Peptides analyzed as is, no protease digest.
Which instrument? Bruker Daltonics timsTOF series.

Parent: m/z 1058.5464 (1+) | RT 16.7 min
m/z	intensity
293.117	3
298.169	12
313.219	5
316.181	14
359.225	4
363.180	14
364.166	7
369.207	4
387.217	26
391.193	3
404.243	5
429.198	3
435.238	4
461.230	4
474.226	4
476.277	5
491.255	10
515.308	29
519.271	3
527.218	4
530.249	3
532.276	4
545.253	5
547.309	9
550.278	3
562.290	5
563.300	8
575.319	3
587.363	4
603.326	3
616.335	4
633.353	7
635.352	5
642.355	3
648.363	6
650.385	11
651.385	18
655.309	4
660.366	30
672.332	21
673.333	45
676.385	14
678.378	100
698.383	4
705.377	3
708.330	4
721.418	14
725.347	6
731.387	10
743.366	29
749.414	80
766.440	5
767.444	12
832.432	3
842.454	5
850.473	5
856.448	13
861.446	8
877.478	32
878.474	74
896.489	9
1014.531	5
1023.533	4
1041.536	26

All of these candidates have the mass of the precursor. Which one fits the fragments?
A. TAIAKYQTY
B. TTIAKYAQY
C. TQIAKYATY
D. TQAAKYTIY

Option B.

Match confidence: 0.99
Peak labels: {"b6": 678.378, "b7": 749.414, "b8": 877.478, "b6-H2O": 660.366, "b5": 515.308, "y6": 743.366, "b4": 387.217, "parent-NH3": 1041.536, "y5": 672.332, "b3": 316.181, "a7": 721.418, "y7": 856.448, "a6": 650.385, "b7-H2O": 731.387, "internal-KYAQ": 491.255, "internal-IAK": 313.219, "internal-IAKY": 476.277, "y4-NH3": 527.218, "y5-NH3": 655.309, "a4": 359.225, "b4-H2O": 369.207}